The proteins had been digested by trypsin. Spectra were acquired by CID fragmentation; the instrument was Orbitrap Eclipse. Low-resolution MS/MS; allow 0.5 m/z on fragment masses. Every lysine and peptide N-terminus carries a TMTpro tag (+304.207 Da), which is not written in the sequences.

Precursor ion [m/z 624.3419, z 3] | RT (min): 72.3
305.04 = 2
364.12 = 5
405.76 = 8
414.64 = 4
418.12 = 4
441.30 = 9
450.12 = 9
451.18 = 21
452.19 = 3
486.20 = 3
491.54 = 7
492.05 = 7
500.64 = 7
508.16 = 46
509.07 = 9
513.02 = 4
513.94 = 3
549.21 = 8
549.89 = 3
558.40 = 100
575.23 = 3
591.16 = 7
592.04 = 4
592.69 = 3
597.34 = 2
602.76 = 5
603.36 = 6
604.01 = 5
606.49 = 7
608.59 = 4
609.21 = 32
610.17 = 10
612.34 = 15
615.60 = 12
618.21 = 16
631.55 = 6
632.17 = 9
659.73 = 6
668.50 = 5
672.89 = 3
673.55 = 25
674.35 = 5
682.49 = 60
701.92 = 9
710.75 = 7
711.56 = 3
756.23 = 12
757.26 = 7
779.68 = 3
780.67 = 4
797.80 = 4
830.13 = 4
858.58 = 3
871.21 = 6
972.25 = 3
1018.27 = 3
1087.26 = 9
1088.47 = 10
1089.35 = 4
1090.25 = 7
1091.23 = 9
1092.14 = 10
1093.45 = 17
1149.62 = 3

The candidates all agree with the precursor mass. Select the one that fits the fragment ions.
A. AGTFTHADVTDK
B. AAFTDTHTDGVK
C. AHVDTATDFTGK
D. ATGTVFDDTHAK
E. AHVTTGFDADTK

AHVDTATDFTGK, labeled C. Number of matched b and y ions: 5 for A, 5 for B, 17 for C, 3 for D and 8 for E.

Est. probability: 0.99
Fragment matches: 558.40 b(8)++ | 682.49 b(10)++ | 508.16 y(2) | 609.21 y(3) | 451.18 y(1) | 618.21 p-H2O+++ | 612.34 b(3) | 756.23 y(4) | 610.17 y(3) iso1 | 441.30 b(6)-H2O++ | 509.07 y(2) iso1 | 632.17 b(9)++ | 701.92 b(11)-H2O++ | 450.12 b(6)++ | 405.76 b(5)-H2O++ | 549.21 b(8)-H2O++ | 757.26 y(4) iso1 | 710.75 b(11)++ | 500.64 b(7)++ | 364.12 b(4)++ | 452.19 y(1) iso1 | 305.04 y(3)++